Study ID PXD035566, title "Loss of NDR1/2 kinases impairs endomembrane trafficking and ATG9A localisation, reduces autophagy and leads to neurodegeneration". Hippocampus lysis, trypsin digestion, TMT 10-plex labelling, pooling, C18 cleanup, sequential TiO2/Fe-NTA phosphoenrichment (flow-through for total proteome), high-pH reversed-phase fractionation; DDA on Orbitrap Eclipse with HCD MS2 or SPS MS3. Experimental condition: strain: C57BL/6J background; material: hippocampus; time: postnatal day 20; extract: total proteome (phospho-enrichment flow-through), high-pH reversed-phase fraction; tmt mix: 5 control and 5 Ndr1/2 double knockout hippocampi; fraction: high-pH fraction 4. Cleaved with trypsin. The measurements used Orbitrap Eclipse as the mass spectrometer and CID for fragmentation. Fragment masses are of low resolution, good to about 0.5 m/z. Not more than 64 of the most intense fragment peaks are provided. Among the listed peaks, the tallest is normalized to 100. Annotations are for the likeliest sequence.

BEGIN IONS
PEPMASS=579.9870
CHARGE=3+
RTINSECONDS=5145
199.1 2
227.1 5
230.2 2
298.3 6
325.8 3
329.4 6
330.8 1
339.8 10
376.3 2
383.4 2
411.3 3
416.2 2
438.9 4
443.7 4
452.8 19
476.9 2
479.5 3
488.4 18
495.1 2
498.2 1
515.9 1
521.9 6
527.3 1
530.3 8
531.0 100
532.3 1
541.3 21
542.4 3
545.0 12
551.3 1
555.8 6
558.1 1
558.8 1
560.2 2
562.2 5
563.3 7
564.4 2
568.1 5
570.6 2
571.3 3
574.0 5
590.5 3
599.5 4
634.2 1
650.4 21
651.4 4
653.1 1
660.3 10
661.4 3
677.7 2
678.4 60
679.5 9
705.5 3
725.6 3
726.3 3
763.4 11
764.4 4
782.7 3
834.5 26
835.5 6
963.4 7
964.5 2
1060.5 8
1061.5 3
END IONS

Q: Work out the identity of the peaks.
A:
* 531.0 = y9^2
* 678.4 = b4
* 834.5 = y7
* 541.3 = b3
* 650.4 = y5
* 452.8 = b6^2
* 488.4 = b7^2
* 545.0 = b8^2
* 763.4 = y6
* 660.3 = b4-H2O
* 339.8 = b4^2
* 679.5 = b4 13C
* 1060.5 = y9
* 563.3 = y4
* 963.4 = y8
* 835.5 = y7 13C
* 329.4 = b1
* 651.4 = y5 13C
* 599.5 = y10^2
* 764.4 = y6 13C
* 782.7 = b12^2
* 542.4 = b3 13C
* 325.8 = y5^2
* 705.5 = y12^2
* 1061.5 = y9 13C
* 661.4 = b4-H2O 13C
* 964.5 = y8 13C
* 564.4 = y4 13C

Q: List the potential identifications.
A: {"(+229.16)-VPDHPEALSFQIR": "confident, 99%"}

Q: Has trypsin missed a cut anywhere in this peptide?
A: It has none.

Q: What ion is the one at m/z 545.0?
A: At m/z 545.0 the ion is b8^2, which denotes the first 8 residues (VPDHPEAL), charge 2+.